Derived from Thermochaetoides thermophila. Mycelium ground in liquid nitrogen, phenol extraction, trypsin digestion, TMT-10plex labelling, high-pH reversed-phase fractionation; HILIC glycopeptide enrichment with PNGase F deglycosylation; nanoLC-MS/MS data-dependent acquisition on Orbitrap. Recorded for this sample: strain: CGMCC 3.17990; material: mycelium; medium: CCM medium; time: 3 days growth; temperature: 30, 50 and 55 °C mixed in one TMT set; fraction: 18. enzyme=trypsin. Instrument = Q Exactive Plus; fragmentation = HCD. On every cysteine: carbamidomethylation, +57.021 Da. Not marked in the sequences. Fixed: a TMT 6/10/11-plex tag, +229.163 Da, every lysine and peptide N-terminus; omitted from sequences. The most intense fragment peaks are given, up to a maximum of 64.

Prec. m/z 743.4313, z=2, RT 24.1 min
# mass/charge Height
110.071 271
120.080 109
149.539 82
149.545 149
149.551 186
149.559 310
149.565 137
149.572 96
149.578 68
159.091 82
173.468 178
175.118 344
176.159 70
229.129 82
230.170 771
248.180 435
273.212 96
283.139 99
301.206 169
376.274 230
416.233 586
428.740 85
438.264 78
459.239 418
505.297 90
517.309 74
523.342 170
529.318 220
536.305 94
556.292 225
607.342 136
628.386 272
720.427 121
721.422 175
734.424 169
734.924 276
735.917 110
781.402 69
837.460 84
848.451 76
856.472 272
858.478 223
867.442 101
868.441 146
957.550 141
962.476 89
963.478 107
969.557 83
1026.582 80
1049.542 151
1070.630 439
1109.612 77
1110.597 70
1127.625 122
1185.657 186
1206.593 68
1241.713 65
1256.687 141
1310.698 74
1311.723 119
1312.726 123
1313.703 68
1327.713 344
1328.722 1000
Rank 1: ADLVNNLGTIAR, secure
PTMs: only the fixed ones | Calculated monoisotopic mass: 1484.8514 Da | Error: -2.2 ppm | Share of listed intensity explained: 40% | Backbone bonds with an ion: 9 of 11 | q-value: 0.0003 | From protein: Heat shock protein hsp90-like protein (CTHT_0068330, G0SH15) | Protein positions: 88-99 | Observed mass: 1484.848 Da
Identified fragments:
mz,ion
175.118,y1
229.129,y2-NH3
230.170,intact tag
273.212,a1
301.206,b1
416.233,b2
517.309,y5
529.318,b3
628.386,b4
734.424,parent-H2O(2+)
734.924,parent-NH3(2+)
856.472,b6
858.478,y8
957.550,y9
969.557,b7
1026.582,b8
1070.630,y10
1109.612,b9-H2O
1110.597,b9-NH3
1127.625,b9
1185.657,y11